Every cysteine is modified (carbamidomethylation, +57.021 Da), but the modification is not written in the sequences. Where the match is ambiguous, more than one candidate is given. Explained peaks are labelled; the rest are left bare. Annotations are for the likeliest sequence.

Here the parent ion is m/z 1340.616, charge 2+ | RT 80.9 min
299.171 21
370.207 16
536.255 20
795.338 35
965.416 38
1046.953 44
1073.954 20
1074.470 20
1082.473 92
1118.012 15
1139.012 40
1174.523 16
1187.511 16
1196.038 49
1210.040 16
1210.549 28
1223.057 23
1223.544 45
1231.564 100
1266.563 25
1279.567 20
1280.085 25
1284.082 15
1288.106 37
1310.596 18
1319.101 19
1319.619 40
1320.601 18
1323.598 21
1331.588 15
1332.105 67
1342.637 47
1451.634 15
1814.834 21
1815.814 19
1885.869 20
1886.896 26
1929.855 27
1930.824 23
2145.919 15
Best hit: unknown

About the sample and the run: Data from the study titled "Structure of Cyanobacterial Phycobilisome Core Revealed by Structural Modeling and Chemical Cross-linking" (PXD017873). Biological source: Synechocystis sp. PCC 6803 substr. GT-S. Sample conditions: treatment: BS3 chemical cross-linking. Digestion enzyme: trypsin. Which instrument? Q Exactive HF.